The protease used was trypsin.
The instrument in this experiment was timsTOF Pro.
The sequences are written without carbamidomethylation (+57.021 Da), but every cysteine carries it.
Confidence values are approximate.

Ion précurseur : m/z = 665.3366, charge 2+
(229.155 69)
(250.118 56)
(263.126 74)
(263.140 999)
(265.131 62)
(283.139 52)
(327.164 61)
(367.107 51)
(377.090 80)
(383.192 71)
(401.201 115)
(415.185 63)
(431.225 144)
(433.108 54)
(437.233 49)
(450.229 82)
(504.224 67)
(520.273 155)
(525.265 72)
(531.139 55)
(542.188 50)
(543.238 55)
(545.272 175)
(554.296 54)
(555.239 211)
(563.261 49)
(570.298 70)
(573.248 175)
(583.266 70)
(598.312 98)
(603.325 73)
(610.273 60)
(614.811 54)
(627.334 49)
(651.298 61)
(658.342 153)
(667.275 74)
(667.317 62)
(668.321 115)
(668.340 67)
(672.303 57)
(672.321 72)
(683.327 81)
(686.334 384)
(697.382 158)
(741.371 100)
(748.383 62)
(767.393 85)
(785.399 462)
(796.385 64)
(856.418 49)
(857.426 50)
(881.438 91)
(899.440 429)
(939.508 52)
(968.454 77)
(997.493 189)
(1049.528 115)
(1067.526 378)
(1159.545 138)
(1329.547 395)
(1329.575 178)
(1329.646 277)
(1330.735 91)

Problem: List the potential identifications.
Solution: SALEGDLVNPAPF
Confidence: confident, 99%
Close rivals: none

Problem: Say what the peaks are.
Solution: 263.140 y(2) | 283.139 int. NPA | 383.192 b(4)-H2O | 401.201 b(4) | 431.225 y(4) | 545.272 y(5) | 555.239 b(6)-H2O | 573.248 b(6) | 668.321 b(7)-H2O | 686.334 b(7) | 767.393 b(8)-H2O | 785.399 b(8) | 881.438 b(9)-H2O | 899.440 b(9) | 1049.528 b(11)-H2O | 1067.526 b(11)